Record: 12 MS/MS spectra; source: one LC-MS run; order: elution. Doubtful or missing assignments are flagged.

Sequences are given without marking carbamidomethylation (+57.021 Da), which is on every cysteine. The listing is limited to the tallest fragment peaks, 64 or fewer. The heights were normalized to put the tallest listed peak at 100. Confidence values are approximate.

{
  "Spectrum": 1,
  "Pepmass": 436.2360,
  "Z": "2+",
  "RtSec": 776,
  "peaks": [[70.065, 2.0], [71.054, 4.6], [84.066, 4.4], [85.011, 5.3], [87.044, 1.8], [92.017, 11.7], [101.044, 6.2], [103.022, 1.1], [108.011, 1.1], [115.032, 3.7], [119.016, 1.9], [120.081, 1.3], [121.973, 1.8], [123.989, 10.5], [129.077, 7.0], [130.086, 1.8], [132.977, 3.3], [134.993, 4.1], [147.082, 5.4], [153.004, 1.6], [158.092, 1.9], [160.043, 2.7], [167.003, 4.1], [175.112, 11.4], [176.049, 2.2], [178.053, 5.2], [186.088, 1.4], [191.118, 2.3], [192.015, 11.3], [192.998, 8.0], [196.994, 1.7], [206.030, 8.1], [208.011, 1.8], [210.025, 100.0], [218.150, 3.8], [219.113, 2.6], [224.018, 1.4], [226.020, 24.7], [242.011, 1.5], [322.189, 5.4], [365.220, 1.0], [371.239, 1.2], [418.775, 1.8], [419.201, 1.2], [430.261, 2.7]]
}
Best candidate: AGQANPSVK
Chance of being right: 60%
Lower-ranked matches: none close
Assignments: 70.065 -> immonium P, 130.086 -> y1-NH3, 430.261 -> y4

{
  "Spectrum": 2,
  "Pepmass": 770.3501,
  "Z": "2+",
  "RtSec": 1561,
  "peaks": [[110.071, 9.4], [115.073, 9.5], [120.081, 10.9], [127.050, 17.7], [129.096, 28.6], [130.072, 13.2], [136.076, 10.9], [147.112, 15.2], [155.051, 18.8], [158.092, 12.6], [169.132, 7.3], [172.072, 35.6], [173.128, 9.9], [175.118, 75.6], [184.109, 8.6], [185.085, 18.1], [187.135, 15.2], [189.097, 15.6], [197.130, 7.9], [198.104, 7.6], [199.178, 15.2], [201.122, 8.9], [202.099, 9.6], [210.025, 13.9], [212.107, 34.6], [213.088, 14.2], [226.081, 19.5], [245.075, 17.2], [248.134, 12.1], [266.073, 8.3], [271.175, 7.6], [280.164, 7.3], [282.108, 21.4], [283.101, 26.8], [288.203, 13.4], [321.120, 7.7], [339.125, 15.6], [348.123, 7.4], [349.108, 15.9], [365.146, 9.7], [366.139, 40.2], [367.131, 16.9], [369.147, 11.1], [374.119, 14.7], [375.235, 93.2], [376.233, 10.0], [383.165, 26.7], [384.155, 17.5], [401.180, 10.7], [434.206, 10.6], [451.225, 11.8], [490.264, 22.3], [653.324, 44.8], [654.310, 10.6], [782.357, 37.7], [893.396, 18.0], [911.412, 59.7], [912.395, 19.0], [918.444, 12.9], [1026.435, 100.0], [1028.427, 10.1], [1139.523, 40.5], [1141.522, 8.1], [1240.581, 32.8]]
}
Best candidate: GNQTIDEEYDSIR
Chance of being right: 99%
Lower-ranked matches: none close
Mods: none
Formula: C63H98N18O27
Assignments: 136.076 -> immonium Y, 158.092 -> y1-NH3, 172.072 -> b2, 173.128 -> internal SI-CO, 175.118 -> y1, 201.122 -> internal SI, 245.075 -> internal DE, 271.175 -> y2-NH3, 283.101 -> b3-NH3, 288.203 -> y2, 374.119 -> internal DEE, 375.235 -> y3, 383.165 -> b4-H2O, 384.155 -> b4-NH3, 401.180 -> b4, 490.264 -> y4, 653.324 -> y5, 782.357 -> y6, 893.396 -> y7-H2O, 911.412 -> y7, 1026.435 -> y8, 1139.523 -> y9, 1240.581 -> y10

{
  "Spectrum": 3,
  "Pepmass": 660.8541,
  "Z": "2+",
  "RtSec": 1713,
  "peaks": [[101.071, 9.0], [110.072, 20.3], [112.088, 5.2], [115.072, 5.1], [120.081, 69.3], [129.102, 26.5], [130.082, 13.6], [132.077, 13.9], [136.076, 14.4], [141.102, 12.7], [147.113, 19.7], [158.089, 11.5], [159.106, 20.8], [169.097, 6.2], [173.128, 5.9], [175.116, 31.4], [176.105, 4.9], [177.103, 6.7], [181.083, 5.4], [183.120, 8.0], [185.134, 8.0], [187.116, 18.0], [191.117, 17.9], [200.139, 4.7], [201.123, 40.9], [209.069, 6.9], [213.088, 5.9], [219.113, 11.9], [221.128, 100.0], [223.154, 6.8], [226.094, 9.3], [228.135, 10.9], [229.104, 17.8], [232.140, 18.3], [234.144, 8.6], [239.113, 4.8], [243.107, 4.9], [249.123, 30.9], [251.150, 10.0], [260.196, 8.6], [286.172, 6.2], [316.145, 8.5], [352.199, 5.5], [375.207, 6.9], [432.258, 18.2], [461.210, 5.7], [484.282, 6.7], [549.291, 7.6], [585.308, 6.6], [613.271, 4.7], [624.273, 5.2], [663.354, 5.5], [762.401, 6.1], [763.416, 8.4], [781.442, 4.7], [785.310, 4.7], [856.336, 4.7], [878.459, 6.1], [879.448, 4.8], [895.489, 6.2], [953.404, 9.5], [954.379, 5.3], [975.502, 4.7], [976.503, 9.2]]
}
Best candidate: TFINLM(ox)THISK
Chance of being right: 90%
Lower-ranked matches: none close
Mods: oxidation on M6
Formula: C59H97N15O17S
Assignments: 110.072 -> immonium H, 120.081 -> immonium F, 129.102 -> y1-H2O, 147.113 -> y1, 221.128 -> a2, 234.144 -> y2, 249.123 -> b2, 352.199 -> internal THI, 484.282 -> y4

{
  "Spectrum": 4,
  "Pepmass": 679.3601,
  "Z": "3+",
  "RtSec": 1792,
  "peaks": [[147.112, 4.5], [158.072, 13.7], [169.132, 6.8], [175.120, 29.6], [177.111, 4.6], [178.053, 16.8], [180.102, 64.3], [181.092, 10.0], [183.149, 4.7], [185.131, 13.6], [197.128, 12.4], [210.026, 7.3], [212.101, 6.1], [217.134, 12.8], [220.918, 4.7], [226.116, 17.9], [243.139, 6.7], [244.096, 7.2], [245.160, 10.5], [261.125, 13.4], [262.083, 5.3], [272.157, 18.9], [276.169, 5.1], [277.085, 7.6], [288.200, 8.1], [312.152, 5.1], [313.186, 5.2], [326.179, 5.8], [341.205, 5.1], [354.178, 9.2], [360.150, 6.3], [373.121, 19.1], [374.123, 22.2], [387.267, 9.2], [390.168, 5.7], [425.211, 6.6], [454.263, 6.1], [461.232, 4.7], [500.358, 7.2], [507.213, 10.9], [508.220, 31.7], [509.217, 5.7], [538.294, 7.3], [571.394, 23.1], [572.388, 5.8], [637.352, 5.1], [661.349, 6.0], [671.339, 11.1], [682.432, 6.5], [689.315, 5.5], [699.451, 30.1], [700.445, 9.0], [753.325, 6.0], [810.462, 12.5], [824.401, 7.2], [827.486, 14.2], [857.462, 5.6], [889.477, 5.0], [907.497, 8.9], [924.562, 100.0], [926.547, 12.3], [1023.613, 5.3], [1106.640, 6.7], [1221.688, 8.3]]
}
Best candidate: IM(ox)ESFKNM(ox)VPQQALVIR
Chance of being right: 99%
Lower-ranked matches: none close
Mods: oxidation on M2 and oxidation on M8
Formula: C89H150N24O26S2
Assignments: 175.120 -> y1, 197.128 -> b2-CH4SO, 261.125 -> b2, 288.200 -> y2, 313.186 -> internal QAL, 354.178 -> internal PQQ, 387.267 -> y3, 390.168 -> b3, 425.211 -> internal PQQA, 454.263 -> y8-NH3++, 500.358 -> y4, 538.294 -> internal PQQAL, 571.394 -> y5, 682.432 -> y6-NH3, 699.451 -> y6, 924.562 -> y8, 1023.613 -> y9

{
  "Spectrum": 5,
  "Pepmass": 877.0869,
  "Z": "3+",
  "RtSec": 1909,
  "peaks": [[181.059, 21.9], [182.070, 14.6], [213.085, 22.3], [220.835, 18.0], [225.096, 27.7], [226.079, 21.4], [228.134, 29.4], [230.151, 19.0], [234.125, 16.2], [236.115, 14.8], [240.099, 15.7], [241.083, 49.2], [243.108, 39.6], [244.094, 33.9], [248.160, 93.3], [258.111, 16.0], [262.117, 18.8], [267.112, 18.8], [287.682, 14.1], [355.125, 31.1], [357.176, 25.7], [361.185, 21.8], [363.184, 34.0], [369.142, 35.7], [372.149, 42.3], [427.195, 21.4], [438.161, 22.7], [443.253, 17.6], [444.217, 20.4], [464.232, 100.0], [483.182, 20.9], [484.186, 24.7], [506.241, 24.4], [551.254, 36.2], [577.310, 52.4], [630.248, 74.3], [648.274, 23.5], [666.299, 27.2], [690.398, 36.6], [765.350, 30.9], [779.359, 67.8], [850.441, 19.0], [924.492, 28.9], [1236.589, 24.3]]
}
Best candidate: EEQNFVVQNEINNM(ox)SFLITDTK
Chance of being right: 90%
Lower-ranked matches: none close
Mods: oxidation on M14
Formula: C113H177N29O41S
Assignments: 228.134 -> internal VQ, 230.151 -> y2-H2O, 241.083 -> b2-H2O, 243.108 -> internal QN, 248.160 -> y2, 262.117 -> internal NF, 357.176 -> internal NEI, 361.185 -> internal NFV, 363.184 -> y3, 369.142 -> b3-H2O, 372.149 -> internal EQN, 464.232 -> y4, 483.182 -> b4-H2O, 577.310 -> y5, 630.248 -> b5-H2O, 648.274 -> b5, 690.398 -> y6, 924.492 -> y8

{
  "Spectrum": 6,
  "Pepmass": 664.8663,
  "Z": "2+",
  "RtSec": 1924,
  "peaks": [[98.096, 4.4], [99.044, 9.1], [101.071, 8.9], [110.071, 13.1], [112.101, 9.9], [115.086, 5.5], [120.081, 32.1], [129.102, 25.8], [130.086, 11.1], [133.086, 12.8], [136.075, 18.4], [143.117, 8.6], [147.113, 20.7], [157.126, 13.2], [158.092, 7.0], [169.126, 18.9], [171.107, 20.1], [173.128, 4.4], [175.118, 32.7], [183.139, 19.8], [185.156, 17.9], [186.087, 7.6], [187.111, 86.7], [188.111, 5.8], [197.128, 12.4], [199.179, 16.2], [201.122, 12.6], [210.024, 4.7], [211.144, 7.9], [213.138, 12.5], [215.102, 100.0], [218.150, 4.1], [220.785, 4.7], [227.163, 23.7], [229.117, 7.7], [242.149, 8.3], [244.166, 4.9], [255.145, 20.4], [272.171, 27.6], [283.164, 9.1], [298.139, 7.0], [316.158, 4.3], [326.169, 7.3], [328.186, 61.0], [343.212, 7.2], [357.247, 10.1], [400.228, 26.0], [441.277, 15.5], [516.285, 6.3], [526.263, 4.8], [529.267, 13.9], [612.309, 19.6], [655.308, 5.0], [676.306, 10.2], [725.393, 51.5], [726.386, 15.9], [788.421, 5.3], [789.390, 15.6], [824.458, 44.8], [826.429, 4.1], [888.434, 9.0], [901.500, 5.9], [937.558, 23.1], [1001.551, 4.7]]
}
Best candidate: DVLLVLM(ox)EGAPR
Chance of being right: 99%
Lower-ranked matches: none close
Mods: oxidation on M7
Formula: C58H101N15O18S
Assignments: 158.092 -> y1-NH3, 175.118 -> y1, 187.111 -> a2, 215.102 -> b2, 255.145 -> y2-NH3, 272.171 -> y2, 328.186 -> b3, 343.212 -> y3, 400.228 -> y4, 529.267 -> y5, 612.309 -> y6-CH4SO, 676.306 -> y6, 725.393 -> y7-CH4SO, 789.390 -> y7, 824.458 -> y8-CH4SO, 1001.551 -> y9

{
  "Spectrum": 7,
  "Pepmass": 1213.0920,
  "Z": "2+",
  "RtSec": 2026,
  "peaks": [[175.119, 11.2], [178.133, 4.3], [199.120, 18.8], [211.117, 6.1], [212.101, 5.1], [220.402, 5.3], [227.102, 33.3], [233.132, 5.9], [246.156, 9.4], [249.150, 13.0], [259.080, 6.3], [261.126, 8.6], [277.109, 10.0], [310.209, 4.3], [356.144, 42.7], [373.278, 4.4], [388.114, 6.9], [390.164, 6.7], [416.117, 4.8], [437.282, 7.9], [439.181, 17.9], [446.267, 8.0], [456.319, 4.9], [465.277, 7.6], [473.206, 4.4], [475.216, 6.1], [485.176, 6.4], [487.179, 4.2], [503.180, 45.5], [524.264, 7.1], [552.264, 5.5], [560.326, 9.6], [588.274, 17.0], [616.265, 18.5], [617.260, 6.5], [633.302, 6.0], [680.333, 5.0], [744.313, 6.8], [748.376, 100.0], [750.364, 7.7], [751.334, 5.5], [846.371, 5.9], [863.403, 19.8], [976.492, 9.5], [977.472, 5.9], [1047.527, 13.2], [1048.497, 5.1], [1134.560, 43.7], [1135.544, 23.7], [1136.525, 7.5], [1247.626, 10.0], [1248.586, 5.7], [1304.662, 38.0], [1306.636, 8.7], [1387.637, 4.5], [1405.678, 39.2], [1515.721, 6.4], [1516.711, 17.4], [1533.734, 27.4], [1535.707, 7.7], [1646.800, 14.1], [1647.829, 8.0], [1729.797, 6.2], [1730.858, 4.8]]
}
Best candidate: IYPEEM(ox)IQTGISAIDGMNSIAR
Chance of being right: 90%
Lower-ranked matches: none close
Mods: oxidation on M6
Formula: C103H169N27O36S2
Assignments: 175.119 -> y1, 246.156 -> y2, 356.144 -> internal PEE, 390.164 -> internal YPE, 446.267 -> y4, 503.180 -> internal PEEM(ox), 616.265 -> internal PEEM(ox)I, 748.376 -> y7, 846.371 -> y8-NH3, 863.403 -> y8, 976.492 -> y9, 1047.527 -> y10, 1134.560 -> y11, 1304.662 -> y13

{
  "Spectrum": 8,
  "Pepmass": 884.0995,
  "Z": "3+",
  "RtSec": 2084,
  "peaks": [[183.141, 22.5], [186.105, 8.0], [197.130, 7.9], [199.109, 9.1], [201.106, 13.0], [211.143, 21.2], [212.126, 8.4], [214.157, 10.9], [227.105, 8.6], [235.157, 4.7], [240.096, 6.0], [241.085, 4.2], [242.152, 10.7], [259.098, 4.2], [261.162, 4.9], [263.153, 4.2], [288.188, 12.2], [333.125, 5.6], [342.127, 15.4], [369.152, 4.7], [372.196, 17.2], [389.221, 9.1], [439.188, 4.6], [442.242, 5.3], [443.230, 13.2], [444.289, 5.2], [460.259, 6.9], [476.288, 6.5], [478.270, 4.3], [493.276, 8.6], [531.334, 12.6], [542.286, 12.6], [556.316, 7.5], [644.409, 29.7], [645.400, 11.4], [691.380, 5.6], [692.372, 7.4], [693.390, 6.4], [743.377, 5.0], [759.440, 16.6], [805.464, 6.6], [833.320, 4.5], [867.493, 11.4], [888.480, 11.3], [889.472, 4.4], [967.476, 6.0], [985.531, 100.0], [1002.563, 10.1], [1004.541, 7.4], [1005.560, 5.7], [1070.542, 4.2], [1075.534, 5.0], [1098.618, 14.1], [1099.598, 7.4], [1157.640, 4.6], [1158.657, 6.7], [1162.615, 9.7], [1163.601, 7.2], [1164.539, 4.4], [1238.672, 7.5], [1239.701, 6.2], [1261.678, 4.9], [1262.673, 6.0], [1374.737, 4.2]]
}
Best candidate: QLFALSCAAEEQGM(ox)LPEDLSGVIR
Chance of being right: 90%
Lower-ranked matches: none close
Mods: oxidation on M14
Formula: C113H184N30O39S2
Assignments: 199.109 -> internal PE-CO, 211.143 -> internal LP, 214.157 -> a2, 227.105 -> internal PE, 242.152 -> b2, 261.162 -> internal LF, 333.125 -> internal QGM(ox), 372.196 -> b3-NH3, 389.221 -> b3, 442.242 -> b4-H2O, 443.230 -> b4-NH3, 444.289 -> y4, 460.259 -> b4, 493.276 -> y9++, 531.334 -> y5, 556.316 -> b5-NH3, 644.409 -> y6, 759.440 -> y7, 888.480 -> y8, 985.531 -> y9, 1098.618 -> y10, 1238.672 -> y12-CH4SO

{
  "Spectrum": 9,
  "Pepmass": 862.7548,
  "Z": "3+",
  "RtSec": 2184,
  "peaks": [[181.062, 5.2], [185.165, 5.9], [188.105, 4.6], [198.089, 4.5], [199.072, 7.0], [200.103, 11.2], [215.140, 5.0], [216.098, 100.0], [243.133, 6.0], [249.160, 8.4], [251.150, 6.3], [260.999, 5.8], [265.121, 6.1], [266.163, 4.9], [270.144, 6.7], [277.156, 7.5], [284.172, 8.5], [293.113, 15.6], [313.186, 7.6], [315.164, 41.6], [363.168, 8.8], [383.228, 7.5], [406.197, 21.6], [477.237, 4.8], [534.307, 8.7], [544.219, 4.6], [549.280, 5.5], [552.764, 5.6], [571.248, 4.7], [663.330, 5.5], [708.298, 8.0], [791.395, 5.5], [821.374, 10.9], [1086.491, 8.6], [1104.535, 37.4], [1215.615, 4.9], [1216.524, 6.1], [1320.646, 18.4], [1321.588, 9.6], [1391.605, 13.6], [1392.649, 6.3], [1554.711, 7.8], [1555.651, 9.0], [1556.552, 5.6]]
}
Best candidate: TNVLYELAQYASEPSEQEHLHK
Chance of being right: 90%
Lower-ranked matches: none close
Mods: none
Formula: C114H172N30O39
Assignments: 188.105 -> a2, 198.089 -> b2-H2O, 199.072 -> b2-NH3, 200.103 -> internal AQ, 216.098 -> b2, 243.133 -> internal EL, 251.150 -> internal HL, 284.172 -> y2, 293.113 -> internal YE, 313.186 -> internal LAQ, 315.164 -> b3, 406.197 -> internal LYE, 534.307 -> y4, 552.764 -> y9++, 1086.491 -> b19-H2O++, 1104.535 -> y9, 1554.711 -> y13

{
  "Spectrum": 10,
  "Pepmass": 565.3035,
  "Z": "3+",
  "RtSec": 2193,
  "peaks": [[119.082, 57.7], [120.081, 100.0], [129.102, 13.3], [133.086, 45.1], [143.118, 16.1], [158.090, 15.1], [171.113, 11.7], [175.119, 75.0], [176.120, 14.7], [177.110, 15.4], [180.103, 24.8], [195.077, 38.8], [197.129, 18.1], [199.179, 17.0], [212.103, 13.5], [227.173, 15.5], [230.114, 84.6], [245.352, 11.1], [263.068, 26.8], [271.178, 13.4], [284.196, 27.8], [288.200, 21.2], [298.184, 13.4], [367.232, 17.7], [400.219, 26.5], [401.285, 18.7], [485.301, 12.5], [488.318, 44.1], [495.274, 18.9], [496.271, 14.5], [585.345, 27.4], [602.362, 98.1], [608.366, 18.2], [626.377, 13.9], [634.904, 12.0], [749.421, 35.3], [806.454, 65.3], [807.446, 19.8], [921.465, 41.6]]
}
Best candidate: TQLGLLM(ox)DGFNSLLR
Chance of being right: 99%
Lower-ranked matches: none close
Mods: oxidation on M7
Formula: C74H124N20O23S
Assignments: 120.081 -> immonium F, 143.118 -> internal LG-CO, 158.090 -> y1-NH3, 171.113 -> internal LG, 175.119 -> y1, 199.179 -> internal LL-CO, 212.103 -> b2-H2O, 227.173 -> internal LL, 230.114 -> b2, 263.068 -> internal M(ox)D, 271.178 -> y2-NH3, 284.196 -> internal LGL, 288.200 -> y2, 400.219 -> b4, 401.285 -> y3, 488.318 -> y4, 496.271 -> b5-NH3, 585.345 -> y5-NH3, 602.362 -> y5, 608.366 -> b6-H2O, 626.377 -> b6, 749.421 -> y6, 806.454 -> y7, 921.465 -> y8

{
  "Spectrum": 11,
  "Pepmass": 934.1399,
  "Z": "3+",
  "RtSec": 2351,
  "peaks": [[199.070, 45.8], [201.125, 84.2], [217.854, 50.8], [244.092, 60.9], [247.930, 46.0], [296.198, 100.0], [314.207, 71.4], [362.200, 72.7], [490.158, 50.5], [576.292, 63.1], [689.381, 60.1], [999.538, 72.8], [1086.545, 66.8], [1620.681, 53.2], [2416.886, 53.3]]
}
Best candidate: LSILLDQVAEM(ox)QDELSYFLVDSAGK
Chance of being right: 90%
Lower-ranked matches: none close
Mods: oxidation on M11
Formula: C124H198N28O43S
Assignments: 201.125 -> b2, 244.092 -> internal DQ, 296.198 -> b3-H2O, 314.207 -> b3, 362.200 -> y4, 576.292 -> y6, 689.381 -> y7, 1086.545 -> y10

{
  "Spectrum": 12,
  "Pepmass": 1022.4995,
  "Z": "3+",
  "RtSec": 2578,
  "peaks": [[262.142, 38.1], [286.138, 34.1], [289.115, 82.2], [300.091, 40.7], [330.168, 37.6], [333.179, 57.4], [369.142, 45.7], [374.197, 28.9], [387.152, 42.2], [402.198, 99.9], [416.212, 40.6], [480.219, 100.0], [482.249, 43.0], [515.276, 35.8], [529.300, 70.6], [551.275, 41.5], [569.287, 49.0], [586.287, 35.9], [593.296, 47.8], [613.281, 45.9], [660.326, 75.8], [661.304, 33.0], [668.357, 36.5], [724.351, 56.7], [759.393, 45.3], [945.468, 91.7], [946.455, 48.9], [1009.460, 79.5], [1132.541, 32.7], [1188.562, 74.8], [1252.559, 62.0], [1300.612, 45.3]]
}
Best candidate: SSNLLAVETASLEEQLQGWGEVMLM(ox)ADK
Chance of being right: 90%
Lower-ranked matches: none close
Mods: oxidation on M25
Formula: C131H213N33O47S2
Assignments: 262.142 -> y2, 286.138 -> internal GEV, 289.115 -> b3, 330.168 -> internal VET, 333.179 -> y3, 369.142 -> internal EEQ-H2O, 387.152 -> internal EEQ, 402.198 -> b4, 416.212 -> y4-CH4SO, 480.219 -> y4, 515.276 -> b5, 529.300 -> y5-CH4SO, 569.287 -> b6-NH3, 593.296 -> y5, 668.357 -> b7-NH3, 724.351 -> y6, 945.468 -> y9-CH4SO, 1009.460 -> y9, 1252.559 -> y11

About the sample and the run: Organism of origin: Mus musculus. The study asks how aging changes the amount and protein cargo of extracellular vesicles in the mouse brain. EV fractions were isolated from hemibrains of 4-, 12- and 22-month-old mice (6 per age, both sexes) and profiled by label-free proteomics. Hemibrains collagenase-digested, differential centrifugation, sucrose gradient ultracentrifugation (EV fraction 2); 5 µg protein SDS-PAGE, three gel fractions per lane, trypsin digestion; LC-MS/MS on Q Exactive HF-X; spectral counting. Recorded for this sample: strain: C57BL/6J; material: brain extracellular vesicles. Proteolysis: trypsin.